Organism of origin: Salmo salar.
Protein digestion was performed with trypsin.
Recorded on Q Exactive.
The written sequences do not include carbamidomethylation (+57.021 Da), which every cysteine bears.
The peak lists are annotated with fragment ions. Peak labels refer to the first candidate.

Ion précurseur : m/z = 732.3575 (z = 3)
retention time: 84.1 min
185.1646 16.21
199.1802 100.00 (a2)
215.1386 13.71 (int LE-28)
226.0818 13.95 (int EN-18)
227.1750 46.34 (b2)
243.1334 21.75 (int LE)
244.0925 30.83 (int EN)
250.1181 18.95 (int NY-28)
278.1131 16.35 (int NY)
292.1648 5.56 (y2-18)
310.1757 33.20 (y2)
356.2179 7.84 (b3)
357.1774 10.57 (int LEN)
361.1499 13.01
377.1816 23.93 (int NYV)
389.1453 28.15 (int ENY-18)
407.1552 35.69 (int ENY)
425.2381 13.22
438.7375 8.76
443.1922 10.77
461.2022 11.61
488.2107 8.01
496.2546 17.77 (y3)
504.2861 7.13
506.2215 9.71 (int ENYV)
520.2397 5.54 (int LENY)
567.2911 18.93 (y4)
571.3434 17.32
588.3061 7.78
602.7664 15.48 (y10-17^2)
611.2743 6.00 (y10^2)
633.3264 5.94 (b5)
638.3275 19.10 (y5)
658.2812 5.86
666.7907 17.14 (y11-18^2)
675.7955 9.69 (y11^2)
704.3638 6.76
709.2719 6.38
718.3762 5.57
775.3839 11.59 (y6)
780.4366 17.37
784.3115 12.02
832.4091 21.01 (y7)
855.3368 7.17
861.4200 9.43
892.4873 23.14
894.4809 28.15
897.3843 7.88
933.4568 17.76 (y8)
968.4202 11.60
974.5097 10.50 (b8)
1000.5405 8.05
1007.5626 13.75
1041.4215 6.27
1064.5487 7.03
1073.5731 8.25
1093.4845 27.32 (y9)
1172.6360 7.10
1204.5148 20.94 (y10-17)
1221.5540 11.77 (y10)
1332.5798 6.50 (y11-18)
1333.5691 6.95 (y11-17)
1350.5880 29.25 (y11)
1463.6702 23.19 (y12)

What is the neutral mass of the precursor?
First m/z − 1.00728, then × 3: 2194.051 Da.

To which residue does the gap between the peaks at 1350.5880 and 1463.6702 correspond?
The match is leucine or isoleucine (L/I): gap 113.0822, residue mass 113.0841.

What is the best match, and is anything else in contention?
LLENYVIEQCTGHAAWYK
Confidence: 0.99

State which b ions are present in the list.
b2, b3, b5 and b8.